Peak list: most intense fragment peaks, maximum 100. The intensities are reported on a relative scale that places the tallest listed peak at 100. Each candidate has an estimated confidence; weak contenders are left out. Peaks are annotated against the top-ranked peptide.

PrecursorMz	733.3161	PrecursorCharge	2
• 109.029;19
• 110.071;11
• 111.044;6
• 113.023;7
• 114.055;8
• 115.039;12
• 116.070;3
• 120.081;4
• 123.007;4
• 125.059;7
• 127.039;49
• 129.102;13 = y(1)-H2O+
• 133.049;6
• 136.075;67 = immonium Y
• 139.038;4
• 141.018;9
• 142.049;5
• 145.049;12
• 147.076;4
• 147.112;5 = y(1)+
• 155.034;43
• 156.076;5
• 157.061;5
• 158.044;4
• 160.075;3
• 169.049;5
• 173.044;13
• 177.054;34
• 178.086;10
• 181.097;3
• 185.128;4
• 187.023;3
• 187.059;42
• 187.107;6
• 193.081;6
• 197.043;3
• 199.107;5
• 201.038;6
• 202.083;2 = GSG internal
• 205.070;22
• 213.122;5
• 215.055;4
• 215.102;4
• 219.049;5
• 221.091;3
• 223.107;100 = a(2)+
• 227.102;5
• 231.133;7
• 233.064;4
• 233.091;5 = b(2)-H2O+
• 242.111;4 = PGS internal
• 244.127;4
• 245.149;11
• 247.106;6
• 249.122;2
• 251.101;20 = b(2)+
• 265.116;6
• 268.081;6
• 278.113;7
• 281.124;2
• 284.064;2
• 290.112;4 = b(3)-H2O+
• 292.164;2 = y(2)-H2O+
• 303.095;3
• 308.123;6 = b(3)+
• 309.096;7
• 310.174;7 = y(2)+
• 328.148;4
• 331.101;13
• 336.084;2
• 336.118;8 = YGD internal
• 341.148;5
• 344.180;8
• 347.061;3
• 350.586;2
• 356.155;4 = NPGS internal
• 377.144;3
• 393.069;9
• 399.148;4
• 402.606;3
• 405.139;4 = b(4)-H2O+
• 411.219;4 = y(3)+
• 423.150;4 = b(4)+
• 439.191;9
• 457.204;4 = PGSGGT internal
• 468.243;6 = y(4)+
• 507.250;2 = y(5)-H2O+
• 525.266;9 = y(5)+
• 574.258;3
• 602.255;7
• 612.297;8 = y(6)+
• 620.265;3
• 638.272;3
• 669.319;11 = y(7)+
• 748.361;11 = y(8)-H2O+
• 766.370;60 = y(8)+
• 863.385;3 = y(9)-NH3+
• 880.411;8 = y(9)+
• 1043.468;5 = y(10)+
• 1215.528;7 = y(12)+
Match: SYGDYNPGSGGTYK - high, 99%
Chemical formula: C64H88N16O24
Precursor mass error: +1.3 ppm
Share of listed intensity explained: 41%
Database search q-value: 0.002

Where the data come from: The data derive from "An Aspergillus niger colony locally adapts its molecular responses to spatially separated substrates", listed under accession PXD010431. organism=Aspergillus niger. Sample details: extract: tryptic peptides. Digestion protease: trypsin. Instrument used: Q Exactive.